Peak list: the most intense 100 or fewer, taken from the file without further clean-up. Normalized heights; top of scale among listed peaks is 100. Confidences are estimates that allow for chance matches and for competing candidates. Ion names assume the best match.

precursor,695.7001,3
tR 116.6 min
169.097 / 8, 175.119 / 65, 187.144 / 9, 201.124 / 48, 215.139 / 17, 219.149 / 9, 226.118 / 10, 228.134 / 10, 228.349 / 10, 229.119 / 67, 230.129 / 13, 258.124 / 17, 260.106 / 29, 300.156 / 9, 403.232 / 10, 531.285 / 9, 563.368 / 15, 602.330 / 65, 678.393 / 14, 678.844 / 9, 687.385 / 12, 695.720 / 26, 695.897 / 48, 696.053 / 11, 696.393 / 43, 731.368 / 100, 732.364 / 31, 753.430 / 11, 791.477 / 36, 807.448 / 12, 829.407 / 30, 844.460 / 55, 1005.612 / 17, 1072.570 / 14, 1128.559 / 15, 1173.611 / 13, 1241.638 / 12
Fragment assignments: y1 +R (175.12); y3 +VE (403.23); y4 +Q (531.29); y5 +A (602.33); y6 +E (731.37); y7 +I (844.46); y9 +DL (1072.57); y10 +T (1173.61); b2 +VE (229.12); b3 +A (300.16); b11 (1128.56); b12 +L (1241.64); a2 (201.12); internal-AP (169.10); internal-TL-CO (187.14); internal-TL (215.14); internal-QV (228.13)
Possible sequences:
1. VEAPPFGTLTDLIEAQVER [99%]
Molecular formula: C93H149N23O31
Theoretical neutral mass: 2084.0790 Da
Mass error: -0.2 ppm
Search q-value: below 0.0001
From protein: Non-ribosomal peptide synthetase/polyketide synthase (MXAN_3779, Q1D5W2)
Location: 1150-1168
Protein's organism: Myxococcus xanthus

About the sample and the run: Sampled organism(s): Myxococcus xanthus DK 1622. Sample conditions: strain: DK1622 derivative. Cleavage enzyme: trypsin. Data were collected on Q Exactive.